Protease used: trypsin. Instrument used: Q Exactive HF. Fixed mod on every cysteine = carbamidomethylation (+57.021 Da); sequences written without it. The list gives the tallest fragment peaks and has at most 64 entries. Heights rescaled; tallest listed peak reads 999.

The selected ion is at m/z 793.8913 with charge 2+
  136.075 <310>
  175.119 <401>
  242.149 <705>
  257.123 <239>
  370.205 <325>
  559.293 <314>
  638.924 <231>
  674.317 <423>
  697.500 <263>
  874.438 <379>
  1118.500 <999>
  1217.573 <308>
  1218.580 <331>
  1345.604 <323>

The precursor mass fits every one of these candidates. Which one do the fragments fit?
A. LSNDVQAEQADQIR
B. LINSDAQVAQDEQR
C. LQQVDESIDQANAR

Option C. Looking at matched b and y ions, we get 1 for A, 1 for B and 8 for C.

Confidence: almost certain
Fragment matches: 175.12 [y1]; 242.15 [b2]; 257.12 [int QQ]; 370.21 [b3]; 559.29 [y5]; 674.32 [y6]; 874.44 [y8]; 1118.50 [y10]; 1217.57 [y11]; 1218.58 [y11 isotope]